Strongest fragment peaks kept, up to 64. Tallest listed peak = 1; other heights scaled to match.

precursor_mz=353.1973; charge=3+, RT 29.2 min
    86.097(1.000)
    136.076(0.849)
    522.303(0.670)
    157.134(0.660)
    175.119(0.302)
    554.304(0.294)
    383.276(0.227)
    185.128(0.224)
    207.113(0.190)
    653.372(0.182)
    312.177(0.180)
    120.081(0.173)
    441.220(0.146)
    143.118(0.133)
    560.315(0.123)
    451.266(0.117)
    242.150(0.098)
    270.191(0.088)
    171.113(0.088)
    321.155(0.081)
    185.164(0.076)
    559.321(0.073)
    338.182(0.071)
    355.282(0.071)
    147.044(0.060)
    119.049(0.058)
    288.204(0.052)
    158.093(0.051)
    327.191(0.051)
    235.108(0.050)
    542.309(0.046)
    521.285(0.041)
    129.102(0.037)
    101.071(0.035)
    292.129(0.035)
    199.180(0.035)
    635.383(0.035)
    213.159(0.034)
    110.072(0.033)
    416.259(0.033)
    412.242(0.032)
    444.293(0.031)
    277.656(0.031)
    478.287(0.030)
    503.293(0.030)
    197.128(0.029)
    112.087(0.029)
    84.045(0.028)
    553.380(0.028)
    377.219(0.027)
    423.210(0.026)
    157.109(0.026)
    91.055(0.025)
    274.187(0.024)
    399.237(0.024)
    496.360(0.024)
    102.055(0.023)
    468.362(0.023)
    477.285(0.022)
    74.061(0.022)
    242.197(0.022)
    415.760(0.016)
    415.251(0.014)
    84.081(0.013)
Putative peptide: YAGLVLEHR
ID confidence: high
Chemical formula: C48H76N14O13
Theoretical neutral mass: 1056.5716 Da
Error: -1.5 ppm
Bonds covered: 7 of 8
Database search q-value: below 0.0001
Neutral mass: 1056.570 Da
Order taken from the database: Y1-A2
Assignments: {"84.045": "imm(E-H2O)", "86.097": "imm(L/I)", "102.055": "imm(E)", "110.072": "imm(H)", "112.087": "imm(R-NH3)", "136.076": "imm(Y)", "143.118": "int(GL-CO)", "157.109": "y1-H2O", "158.093": "y1-NH3", "171.113": "int(GL)", "175.119": "y1", "185.164": "int(LV-CO)", "207.113": "a2", "213.159": "int(LV)", "235.108": "b2", "242.150": "int(AGL)", "277.656": "y4²⁺", "292.129": "b3", "312.177": "y2", "327.191": "y5²⁺", "412.242": "y7²⁺", "423.210": "y3-H2O", "441.220": "y3", "554.304": "y4", "653.372": "y5"}

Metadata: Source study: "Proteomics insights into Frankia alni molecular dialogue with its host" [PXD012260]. The sample was taken from Frankia alni ACN14a. The proteins were cleaved with trypsin. Instrument: Q Exactive.